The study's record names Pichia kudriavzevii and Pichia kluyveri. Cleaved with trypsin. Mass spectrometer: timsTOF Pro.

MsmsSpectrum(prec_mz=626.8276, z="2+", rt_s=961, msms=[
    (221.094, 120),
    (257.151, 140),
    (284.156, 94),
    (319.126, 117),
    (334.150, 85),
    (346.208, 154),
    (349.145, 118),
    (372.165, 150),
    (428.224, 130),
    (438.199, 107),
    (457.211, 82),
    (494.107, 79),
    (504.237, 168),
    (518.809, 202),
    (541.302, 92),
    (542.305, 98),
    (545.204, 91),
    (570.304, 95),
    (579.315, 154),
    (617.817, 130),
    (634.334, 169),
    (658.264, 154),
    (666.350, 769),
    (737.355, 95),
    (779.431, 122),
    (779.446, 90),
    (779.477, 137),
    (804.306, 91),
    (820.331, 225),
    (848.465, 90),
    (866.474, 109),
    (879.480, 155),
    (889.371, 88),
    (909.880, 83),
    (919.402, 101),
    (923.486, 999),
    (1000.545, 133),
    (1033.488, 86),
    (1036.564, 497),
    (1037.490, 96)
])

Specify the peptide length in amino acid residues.
Residues: 12.

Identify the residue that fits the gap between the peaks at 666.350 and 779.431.
Gap 113.081: leucine or isoleucine (L/I), residue mass 113.084.

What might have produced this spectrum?
#1 SELGSISPTYAK, secure, 99%

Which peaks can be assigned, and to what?
923.486 [y(9)], 666.350 [y(6)], 1036.564 [y(10)], 579.315 [y(5)], 617.817 [prec-H2O^2], 779.431 [y(7)], 866.474 [y(8)], 848.465 [y(8)-H2O]

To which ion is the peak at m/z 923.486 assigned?
The ion observed at m/z 923.486 is y(9). It represents the last 9 residues (GSISPTYAK), charge 1+.

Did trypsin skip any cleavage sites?
There are none.